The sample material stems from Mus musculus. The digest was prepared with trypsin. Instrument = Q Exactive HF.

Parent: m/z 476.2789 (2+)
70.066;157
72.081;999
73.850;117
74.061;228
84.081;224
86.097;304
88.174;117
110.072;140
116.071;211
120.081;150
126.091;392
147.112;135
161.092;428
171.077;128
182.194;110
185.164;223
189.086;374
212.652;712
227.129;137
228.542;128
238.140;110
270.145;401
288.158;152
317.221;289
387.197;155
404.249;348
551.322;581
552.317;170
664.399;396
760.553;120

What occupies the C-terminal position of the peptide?
Lysine (K).

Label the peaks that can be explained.
- y1 +K, 147.11
- y2 +K[Acetyl], 317.22
- y3 +S, 404.25
- y4 +F, 551.32
- y5 +L, 664.40
- b2 +TS, 189.09
- b3 +V, 288.16
- b2-H2O, 171.08
- b3-H2O, 270.15
- a1, 74.06
- a2, 161.09
- imm. V, 72.08
- imm. K-NH3, 84.08
- imm. L/I, 86.10
- imm. F, 120.08
- imm. K(ac)-NH3, 126.09

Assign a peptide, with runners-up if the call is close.
  TSVLFSK[Acetyl]K	very likely